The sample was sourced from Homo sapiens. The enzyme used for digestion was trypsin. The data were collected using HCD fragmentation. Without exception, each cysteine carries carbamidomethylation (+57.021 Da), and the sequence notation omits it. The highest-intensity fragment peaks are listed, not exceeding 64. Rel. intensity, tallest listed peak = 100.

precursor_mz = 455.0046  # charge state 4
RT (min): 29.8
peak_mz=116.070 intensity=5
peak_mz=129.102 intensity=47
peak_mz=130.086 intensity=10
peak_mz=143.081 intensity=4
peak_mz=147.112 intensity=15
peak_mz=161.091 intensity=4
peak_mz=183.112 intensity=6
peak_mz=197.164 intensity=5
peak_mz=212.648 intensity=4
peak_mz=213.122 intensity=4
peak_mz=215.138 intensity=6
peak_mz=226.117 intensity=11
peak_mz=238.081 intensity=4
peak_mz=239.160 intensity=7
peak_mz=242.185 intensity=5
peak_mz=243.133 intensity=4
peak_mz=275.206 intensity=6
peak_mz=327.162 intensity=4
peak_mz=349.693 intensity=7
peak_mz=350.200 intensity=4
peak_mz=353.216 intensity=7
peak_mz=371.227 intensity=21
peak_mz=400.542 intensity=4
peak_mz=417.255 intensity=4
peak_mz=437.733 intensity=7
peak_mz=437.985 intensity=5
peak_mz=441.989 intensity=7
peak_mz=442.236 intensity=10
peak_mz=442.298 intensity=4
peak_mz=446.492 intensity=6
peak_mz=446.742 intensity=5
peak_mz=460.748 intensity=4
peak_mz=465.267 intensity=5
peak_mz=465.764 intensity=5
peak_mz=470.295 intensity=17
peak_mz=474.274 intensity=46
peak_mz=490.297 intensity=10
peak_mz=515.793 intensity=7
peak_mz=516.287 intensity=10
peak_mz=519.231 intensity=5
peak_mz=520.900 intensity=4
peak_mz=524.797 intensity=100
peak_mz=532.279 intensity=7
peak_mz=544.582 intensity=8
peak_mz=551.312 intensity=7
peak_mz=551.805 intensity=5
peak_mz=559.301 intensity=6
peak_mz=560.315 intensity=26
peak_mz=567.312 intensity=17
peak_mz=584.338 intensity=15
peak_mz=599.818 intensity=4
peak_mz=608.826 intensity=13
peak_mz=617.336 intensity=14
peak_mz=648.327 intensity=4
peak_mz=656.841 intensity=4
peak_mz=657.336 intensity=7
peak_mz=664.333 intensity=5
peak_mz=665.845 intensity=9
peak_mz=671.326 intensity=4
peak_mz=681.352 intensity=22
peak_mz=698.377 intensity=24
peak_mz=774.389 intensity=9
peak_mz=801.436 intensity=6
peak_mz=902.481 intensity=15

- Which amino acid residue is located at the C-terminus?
  K, that is, lysine.

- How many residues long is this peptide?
  Residue count: 16.

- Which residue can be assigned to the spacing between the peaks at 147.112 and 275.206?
  The gap equals 128.094 and corresponds to lysine (K), which has a residue mass of 128.095.

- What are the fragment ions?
  y1-18 = 129.102, y1-17 = 130.086, y1 = 147.112, int(IE-28) = 215.138, b2 = 242.185, int(IE) = 243.133, y2 = 275.206, b6^2 = 349.693, y9^3 = 350.200, b3-18 = 353.216, b3 = 371.227, a4 = 442.298, y8-18^2 = 465.267, y8-17^2 = 465.764, b4 = 470.295, y8^2 = 474.274, y4 = 490.297, y9-18^2 = 515.793, y9-17^2 = 516.287, y9^2 = 524.797, y10-18^2 = 551.312, y10-17^2 = 551.805, y10^2 = 560.315, b5-17 = 567.312, b5 = 584.338, y11-17^2 = 608.826, y11^2 = 617.336, y12-17^2 = 665.845, b6-17 = 681.352, b6 = 698.377

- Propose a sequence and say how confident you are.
  KIEVNNATARVMTNKK
Reliability: 0.99
Close rivals: none in contention